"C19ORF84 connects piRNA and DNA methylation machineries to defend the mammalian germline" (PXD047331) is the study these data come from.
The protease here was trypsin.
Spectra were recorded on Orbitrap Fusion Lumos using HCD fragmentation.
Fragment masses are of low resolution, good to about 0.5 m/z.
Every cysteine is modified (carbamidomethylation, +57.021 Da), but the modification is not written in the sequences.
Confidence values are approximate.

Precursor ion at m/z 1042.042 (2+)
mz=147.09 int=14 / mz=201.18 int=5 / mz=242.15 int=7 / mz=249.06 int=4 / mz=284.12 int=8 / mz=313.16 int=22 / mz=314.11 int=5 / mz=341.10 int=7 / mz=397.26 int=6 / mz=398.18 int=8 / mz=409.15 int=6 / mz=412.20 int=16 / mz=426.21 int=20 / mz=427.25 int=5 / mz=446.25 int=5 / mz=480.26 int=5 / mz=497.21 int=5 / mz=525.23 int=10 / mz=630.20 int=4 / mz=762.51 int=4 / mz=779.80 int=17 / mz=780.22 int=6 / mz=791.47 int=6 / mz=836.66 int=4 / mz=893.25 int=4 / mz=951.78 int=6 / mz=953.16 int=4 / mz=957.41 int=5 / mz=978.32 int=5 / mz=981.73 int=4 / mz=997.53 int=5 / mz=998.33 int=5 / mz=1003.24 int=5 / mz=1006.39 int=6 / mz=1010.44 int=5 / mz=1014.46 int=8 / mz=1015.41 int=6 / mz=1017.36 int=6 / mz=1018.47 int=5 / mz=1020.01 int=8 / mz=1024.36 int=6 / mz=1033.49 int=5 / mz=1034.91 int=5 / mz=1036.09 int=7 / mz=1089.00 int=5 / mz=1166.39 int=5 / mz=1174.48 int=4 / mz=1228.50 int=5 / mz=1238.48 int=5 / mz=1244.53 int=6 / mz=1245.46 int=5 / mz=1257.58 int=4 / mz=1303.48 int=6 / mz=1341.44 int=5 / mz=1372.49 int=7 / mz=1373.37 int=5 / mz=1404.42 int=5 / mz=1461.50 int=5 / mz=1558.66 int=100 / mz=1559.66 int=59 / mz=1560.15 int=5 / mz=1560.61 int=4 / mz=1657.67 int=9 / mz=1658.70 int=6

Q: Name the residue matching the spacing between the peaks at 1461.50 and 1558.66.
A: Observed difference: 97.16. Matching residue: proline (P). Residue mass: 97.05.

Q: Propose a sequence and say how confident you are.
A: LQALVPSAECPITEENLAK
Conf.: very strong
Other contenders: -

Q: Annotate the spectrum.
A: {"147.09": "y1", "1014.46": "y9", "1174.48": "y10", "1303.48": "y11", "1461.50": "y13", "1558.66": "y14", "779.80": "y14++", "1657.67": "y15", "242.15": "b2", "313.16": "b3", "426.21": "b4", "525.23": "b5", "1166.39": "b11", "201.18": "y2-NH3", "997.53": "y9-NH3", "409.15": "b4-NH3", "762.51": "b8-H2O", "398.18": "a4", "497.21": "a5", "1015.41": "y9 iso1", "1559.66": "y14 iso1", "1658.70": "y15 iso1"}